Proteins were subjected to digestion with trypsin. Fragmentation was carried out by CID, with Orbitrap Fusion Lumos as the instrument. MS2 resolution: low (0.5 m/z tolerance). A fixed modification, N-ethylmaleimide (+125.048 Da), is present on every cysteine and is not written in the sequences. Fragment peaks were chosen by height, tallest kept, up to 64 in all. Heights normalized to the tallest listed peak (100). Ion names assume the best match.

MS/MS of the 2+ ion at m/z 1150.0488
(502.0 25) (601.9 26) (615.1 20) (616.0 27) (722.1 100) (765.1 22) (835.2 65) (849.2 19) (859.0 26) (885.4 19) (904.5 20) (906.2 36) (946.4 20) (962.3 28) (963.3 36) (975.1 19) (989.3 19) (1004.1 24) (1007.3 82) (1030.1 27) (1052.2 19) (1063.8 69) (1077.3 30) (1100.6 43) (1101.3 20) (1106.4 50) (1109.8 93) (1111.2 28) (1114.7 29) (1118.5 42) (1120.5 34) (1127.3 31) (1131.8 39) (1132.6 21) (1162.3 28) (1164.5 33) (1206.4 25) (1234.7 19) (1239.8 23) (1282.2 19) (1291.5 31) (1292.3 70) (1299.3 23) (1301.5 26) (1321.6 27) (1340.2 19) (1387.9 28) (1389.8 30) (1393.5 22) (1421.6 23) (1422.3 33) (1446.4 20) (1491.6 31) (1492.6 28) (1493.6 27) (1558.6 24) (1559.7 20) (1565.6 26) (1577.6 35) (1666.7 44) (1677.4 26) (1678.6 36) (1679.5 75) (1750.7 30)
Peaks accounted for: [(722.1, "y(5)"), (835.2, "y(6)"), (906.2, "y(7)"), (1007.3, "y(8)"), (1106.4, "y(9)"), (1565.6, "y(13)"), (1666.7, "y(14)"), (849.2, "b(7)"), (1292.3, "b(11)"), (1393.5, "b(12)"), (1577.6, "b(14)"), (989.3, "y(8)-H2O"), (615.1, "b(5)-H2O"), (502.0, "y(3) or b(4)-H2O")]
Peptide: YVEQITDSEQVTALGYCVR - almost certain, 99%
Mods: only the fixed ones
Chemical formula: C100H155N25O35S
Mass error: -0.3 ppm
Share of listed intensity explained: 29%
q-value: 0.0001
Stretches of unproven order: Y1-I5, S8-Q10, G15-R19